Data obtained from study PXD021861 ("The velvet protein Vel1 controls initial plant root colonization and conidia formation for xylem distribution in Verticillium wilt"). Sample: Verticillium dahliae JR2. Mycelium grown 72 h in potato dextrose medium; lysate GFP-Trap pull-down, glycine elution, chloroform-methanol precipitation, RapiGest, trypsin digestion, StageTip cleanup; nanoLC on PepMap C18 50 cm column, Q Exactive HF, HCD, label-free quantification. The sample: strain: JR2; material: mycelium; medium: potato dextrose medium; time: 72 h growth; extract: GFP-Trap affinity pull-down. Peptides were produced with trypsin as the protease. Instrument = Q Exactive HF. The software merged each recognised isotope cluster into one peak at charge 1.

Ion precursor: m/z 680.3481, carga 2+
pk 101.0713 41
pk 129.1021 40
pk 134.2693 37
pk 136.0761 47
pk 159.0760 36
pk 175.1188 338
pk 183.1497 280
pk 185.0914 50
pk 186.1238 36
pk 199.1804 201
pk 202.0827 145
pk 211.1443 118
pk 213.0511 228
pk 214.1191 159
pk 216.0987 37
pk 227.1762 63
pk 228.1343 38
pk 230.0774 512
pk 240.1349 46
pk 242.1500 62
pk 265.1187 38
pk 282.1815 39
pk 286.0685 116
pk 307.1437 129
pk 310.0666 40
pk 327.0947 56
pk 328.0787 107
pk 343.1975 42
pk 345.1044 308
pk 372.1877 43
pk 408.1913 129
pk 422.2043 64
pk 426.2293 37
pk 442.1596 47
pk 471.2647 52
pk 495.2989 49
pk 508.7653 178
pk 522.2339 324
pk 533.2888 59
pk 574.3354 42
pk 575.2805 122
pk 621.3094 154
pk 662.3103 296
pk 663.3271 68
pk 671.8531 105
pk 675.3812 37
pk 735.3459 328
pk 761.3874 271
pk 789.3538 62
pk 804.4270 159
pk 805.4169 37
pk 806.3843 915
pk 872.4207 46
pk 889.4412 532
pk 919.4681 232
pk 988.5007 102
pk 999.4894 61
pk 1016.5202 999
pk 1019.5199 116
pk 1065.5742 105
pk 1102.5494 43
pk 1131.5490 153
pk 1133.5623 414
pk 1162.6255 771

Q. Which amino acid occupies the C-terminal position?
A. R, that is, arginine.

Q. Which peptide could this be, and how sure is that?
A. ASVNVQVSPTSDR (prob. 0.99)

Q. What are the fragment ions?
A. immonium Q (101.0713), b2 (159.0760), y1 (175.1188), b3-H2O (240.1349), b4 (372.1877), b5 (471.2647), y5 (575.2805), y6 (662.3103), y7 (761.3874), y8-NH3 (872.4207), y8 (889.4412), y9 (988.5007), y10 (1102.5494)

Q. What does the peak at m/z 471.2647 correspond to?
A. Assignment for m/z 471.2647: b5, i.e. the first 5 residues (ASVNV), charge 1+.

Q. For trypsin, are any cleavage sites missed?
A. The peptide contains none.

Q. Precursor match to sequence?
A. The m/z should be 680.3468 in theory, so the error is +1.9 ppm.

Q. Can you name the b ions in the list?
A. b2, b4 and b5.